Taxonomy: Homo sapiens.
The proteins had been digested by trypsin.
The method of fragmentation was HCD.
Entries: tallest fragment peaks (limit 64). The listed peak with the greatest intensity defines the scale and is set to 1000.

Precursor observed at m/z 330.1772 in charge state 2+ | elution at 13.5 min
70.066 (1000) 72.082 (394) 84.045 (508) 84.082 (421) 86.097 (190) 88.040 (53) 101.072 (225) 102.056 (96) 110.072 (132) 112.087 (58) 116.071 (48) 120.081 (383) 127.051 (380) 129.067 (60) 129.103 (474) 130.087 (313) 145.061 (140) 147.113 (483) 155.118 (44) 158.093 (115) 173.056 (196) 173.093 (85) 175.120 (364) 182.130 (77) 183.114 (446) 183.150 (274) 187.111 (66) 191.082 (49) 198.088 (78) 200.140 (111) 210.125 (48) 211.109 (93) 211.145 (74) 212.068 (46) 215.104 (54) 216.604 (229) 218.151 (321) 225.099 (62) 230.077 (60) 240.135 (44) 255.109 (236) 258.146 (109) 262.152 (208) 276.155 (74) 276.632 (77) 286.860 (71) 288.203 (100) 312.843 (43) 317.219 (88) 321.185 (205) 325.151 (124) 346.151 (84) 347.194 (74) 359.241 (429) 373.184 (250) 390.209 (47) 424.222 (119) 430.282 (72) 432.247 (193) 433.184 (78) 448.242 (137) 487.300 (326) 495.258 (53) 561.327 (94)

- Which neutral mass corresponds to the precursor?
  Subtract 1.00728 from the m/z and multiply the result by 2: 658.340 Da.

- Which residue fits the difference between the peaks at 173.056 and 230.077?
  The residue mass of glycine (G) is 57.021, which matches the gap of 57.021.

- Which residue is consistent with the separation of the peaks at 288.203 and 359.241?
  The gap comes to 71.038. The residue that fits is alanine (A), residue mass 71.037.

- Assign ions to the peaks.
  175.120 (y1) | 288.203 (y2) | 359.241 (y3) | 430.282 (y4) | 487.300 (y5) | 173.056 (b2) | 230.077 (b3) | 158.093 (y1-NH3) | 212.068 (b3-H2O) | 145.061 (a2) | 86.097 (immonium L/I) | 88.040 (immonium D) | 112.087 (immonium R-NH3)

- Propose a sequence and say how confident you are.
  GDGAALR (fairly confident, 95%)

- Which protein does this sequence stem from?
  Pre-rRNA-processing protein TSR2 homolog (TSR2, Q969E8), residues 103 to 109.

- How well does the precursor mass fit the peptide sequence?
  Referenced to the computed m/z of 330.1772, the error is 0.0 ppm.

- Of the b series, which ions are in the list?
  b2 and b3.

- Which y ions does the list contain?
  y1, y2, y3, y4 and y5.